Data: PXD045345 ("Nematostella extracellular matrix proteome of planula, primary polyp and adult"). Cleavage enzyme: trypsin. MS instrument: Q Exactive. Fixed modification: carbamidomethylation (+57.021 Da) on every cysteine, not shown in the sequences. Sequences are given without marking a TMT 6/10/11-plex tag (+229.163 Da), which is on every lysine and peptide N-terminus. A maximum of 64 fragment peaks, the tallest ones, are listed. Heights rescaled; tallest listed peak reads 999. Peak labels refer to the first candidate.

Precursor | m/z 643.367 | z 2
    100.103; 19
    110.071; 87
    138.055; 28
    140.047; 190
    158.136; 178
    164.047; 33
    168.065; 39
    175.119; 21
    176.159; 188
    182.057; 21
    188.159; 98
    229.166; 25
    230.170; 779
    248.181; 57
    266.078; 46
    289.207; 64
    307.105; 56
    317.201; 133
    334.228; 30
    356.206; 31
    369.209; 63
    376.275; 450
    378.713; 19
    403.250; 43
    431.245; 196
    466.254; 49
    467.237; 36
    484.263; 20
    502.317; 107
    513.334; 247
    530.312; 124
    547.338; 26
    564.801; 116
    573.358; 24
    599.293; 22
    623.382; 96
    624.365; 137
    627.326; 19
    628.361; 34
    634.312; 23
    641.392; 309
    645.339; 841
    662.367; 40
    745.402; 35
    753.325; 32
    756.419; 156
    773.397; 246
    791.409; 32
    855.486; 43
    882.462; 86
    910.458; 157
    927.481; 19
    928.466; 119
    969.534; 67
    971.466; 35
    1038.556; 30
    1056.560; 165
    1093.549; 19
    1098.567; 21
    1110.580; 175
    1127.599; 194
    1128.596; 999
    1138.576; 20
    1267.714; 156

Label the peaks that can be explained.
y(1)+ +K at 376.275; y(2)+ +H at 513.334; y(3)+ +Q at 641.392; y(4)+ +D at 756.419; y(4)++ at 378.713; y(5)+ +V at 855.486; y(6)+ +N at 969.534; b(1)+ +S at 317.201; b(2)+ +N at 431.245; b(3)+ +V at 530.312; b(4)+ +D at 645.339; b(5)+ +Q at 773.397; b(6)+ +H at 910.458; y(3)-H2O+ at 623.382; y(3)-NH3+ at 624.365; b(4)-H2O+ at 627.326; a(1)+ at 289.207; a(2)+ at 403.250; a(3)+ at 502.317; a(5)+ at 745.402; a(6)+ at 882.462; imm H at 110.071; tag ion at 230.170

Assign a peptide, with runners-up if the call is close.
SNVDQHK
Assignment confidence: 99%

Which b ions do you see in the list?
b1, b2, b3, b4, b5 and b6.